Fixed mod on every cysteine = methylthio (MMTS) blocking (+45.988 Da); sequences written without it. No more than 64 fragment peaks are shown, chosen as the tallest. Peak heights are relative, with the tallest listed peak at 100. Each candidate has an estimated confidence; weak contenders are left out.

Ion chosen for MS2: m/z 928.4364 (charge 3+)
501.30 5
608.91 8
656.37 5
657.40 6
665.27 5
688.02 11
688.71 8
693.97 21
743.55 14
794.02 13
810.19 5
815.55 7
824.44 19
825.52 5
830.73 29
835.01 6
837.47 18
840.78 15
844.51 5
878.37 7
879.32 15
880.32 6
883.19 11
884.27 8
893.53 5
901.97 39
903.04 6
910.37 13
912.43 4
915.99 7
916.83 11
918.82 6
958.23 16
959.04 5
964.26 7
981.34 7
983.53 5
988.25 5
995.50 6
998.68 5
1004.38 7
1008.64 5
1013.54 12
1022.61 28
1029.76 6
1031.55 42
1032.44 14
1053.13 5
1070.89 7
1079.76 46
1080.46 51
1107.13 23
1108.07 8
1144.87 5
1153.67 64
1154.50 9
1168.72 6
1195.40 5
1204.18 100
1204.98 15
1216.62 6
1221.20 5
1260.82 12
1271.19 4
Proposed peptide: CNITFDQLESTVGIHPTLSEEFTR
Probability correct: 99%
Elemental formula: C120H187N31O41S2
Calculated mass: 2782.2942 Da
Precursor error: -2.5 ppm
Intensity explained: 46%
Taxon: Bemisia tabaci
Precursor neutral mass: 2782.287 Da
Fragment annotation: 1204.18 = y21^2+, 1153.67 = y20^2+, 1080.46 = y19^2+, 901.97 = y16^2+, 1022.61 = y18^2+, 693.97 = y12^2+, 837.47 = y15^2+, 840.78 = y22^3+, 743.55 = y13^2+, 794.02 = y14^2+, 1013.54 = y18-H2O^2+, 1260.82 = y22^2+, 981.34 = b8, 1216.62 = y10, 1008.64 = b18^2+

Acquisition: The specimen is from Bemisia tabaci. Digestion: trypsin. Mass spectrometer used: LTQ Orbitrap Velos. The fragment scans are low resolution (about ±0.5 m/z).